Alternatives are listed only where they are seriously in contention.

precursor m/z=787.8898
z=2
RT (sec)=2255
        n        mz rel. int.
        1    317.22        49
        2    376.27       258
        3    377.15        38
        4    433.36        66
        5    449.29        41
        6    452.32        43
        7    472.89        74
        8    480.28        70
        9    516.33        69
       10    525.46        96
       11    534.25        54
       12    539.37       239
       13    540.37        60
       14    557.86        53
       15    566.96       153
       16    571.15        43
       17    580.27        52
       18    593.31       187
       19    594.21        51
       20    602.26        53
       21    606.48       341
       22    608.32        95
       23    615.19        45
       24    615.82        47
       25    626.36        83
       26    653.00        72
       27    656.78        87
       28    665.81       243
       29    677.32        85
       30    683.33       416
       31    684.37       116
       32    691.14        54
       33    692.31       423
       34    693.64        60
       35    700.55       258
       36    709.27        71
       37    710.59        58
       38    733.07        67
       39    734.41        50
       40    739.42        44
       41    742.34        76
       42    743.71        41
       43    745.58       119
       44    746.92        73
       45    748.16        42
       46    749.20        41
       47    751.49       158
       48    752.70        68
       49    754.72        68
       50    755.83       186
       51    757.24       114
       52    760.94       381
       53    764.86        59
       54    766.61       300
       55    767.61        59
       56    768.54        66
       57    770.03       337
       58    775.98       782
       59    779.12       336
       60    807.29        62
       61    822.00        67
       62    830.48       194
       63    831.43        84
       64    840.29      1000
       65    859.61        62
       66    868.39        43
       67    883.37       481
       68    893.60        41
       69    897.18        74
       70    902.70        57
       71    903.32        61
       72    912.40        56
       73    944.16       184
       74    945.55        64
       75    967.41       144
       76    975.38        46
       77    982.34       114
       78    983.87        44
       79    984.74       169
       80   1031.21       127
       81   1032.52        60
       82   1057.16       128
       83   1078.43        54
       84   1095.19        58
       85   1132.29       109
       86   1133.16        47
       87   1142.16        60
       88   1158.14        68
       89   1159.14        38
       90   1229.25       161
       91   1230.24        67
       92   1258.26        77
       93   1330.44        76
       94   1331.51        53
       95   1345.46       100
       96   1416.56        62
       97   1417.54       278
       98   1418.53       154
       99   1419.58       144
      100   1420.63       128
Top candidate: (tmt)-SYQC(cam)DVC(cam)GK(tmt) [very high]
Molecular formula: C60[13C]8H109N15[15N]2O21S2; Theoretical neutral mass: 1573.7634 Da; Precursor mass error: +1.0 ppm; Bond coverage: 7 of 8; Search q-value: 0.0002; Taxon: Homo sapiens; Observed mass: 1573.765 Da; Order taken from the database: C4-D5
Annotated peaks: 317.22 [b1]; 376.27 [y1]; 377.15 [y1 isotope]; 433.36 [y2]; 452.32 [a2]; 480.28 [b2]; 539.37 [y7-H2O²⁺]; 580.27 [a3]; 593.31 [y3]; 594.21 [y3 isotope]; 608.32 [b3]; 692.31 [y4]; 779.12 [p-H2O²⁺]; 883.37 [b5]; 967.41 [y6]; 982.34 [b6]; 1078.43 [y7-NH3]

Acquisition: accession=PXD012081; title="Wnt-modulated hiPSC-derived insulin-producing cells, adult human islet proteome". The sample originates from Homo sapiens. Experimental condition: run type: fraction series; material: hiPSC-derived pancreatic endocrine cells and adult pancreatic islets (mixed in TMT pool); extract: basic pH reversed-phase peptide fraction. Digestion enzyme: trypsin. Spectra were recorded on Orbitrap Fusion using CID fragmentation. Low-resolution MS/MS; allow 0.5 m/z on fragment masses.